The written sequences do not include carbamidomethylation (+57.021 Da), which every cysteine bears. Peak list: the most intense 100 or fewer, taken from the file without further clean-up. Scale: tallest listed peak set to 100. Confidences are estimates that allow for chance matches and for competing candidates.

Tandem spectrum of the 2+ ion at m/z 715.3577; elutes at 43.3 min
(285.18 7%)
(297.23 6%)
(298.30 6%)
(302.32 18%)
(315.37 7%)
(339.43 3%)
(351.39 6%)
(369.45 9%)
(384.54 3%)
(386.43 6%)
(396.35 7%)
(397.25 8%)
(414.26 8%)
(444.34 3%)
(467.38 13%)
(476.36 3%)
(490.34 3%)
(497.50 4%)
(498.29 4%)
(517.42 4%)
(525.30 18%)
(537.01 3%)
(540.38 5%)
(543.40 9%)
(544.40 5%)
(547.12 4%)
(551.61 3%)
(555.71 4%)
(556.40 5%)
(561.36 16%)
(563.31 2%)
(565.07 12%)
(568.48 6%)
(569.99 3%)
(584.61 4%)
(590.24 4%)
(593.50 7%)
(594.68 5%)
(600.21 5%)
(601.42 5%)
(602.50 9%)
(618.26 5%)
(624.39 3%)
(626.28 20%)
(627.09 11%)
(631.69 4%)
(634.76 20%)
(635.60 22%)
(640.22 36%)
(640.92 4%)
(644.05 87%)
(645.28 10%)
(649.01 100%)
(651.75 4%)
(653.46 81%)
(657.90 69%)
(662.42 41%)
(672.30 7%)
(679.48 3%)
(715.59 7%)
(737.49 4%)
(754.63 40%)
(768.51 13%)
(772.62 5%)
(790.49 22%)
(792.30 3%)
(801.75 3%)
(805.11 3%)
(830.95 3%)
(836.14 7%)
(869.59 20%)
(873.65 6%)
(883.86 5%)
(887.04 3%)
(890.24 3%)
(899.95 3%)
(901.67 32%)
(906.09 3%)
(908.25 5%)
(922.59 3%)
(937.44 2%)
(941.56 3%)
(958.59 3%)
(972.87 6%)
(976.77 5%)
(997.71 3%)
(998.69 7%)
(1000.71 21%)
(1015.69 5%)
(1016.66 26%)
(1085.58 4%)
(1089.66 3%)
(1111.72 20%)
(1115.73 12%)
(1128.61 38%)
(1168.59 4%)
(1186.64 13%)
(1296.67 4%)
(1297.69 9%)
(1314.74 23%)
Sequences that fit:
1) QGEVFTKPQLWP, probability 99%
PTMs: none
Bonds covered: 9 of 11
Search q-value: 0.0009
Source protein: C-reactive protein (CRP, P02741)
Location: 213-224
Taxon: Homo sapiens
Specificity: one end was not made by the enzyme
Stretches of unproven order: Q1-E3
Assigned peaks: 297.23 b3-H2O; 302.32 y2; 396.35 b4-H2O; 414.26 b4; 525.30 y4-H2O; 543.40 y4; 561.36 b5; 565.07 b10(2+); 657.90 b11(2+); 662.42 b6; 768.51 y6; 790.49 b7; 869.59 y7; 1015.69 b9; 1016.66 y8; 1111.72 b10-NH3; 1115.73 y9; 1128.61 b10; 1296.67 b11-H2O; 1297.69 b11-NH3; 1314.74 b11

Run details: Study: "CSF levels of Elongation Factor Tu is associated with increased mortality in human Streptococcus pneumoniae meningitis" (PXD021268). organism=Homo sapiens. Digest: trypsin. Data were collected with CID fragmentation on LTQ Orbitrap. Fragment m/z values are accurate only to about 0.5.